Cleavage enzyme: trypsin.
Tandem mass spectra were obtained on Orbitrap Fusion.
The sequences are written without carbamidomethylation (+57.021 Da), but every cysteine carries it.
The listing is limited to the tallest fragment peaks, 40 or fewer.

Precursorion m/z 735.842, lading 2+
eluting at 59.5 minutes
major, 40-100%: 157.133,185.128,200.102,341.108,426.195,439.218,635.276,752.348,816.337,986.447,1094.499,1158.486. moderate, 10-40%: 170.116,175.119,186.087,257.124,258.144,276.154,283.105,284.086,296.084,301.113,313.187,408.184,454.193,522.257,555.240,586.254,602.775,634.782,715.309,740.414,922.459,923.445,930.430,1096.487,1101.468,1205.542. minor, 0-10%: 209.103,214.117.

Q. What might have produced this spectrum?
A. LAQGDGITEM(ox)YEK, probability 0.99

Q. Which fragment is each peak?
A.
- a2, 157.133
- b2, 185.128
- internal QG, 186.087
- internal AQ, 200.102
- internal AQG, 257.124
- y2-H2O, 258.144
- y2, 276.154
- internal QGD, 301.113
- b3, 313.187
- y3, 439.218
- y4-CH4SO, 522.257
- y4, 586.254
- y11-H2O++, 634.782
- y11-NH3++, 635.276
- y6-CH4SO, 752.348
- y6, 816.337
- y8, 986.447
- y10-CH4SO, 1094.499
- y9, 1101.468
- y10, 1158.486

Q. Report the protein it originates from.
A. Glutamyl-tRNA(Gln) amidotransferase subunit A (gatA, Q5LP80, Ruegeria pomeroyi), residues 340 to 352.